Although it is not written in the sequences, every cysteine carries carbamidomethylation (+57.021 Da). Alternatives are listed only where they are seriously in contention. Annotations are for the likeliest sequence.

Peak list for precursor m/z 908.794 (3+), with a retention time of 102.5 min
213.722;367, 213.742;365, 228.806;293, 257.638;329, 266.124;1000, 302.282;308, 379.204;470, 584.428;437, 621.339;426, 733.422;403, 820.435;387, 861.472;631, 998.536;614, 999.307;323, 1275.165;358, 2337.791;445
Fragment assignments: y6 = 733.422 | y7 = 861.472 | y8 = 998.536 | b2 = 266.124 | b3 = 379.204 | b5 = 621.339 | b7 = 820.435
Candidate: HQILEQAVEDYAETVHQLSK[Acetyl]TSR
Estimated probability: 90%
Calculated mass: 2723.3515 Da | Matched intensity: 55% | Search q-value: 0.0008 | Protein: Spectrin beta chain, non-erythrocytic 1 (SPTBN1, Q01082) | Order not shown by the fragments: H1-Q2, L4-E5, Q6-A7, V8-V15, L18-R23

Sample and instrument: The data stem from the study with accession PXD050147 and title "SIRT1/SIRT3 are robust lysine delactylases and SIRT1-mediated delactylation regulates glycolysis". Sample: Homo sapiens. Sample details: strain: HepG2; material: cells; health: hepatoblastoma; genotype: wild type; extract: lysine acetylation peptide enrichment (pan anti-Kac). The digesting enzyme was trypsin. Mass spectrometer Q Exactive HF, fragmentation HCD.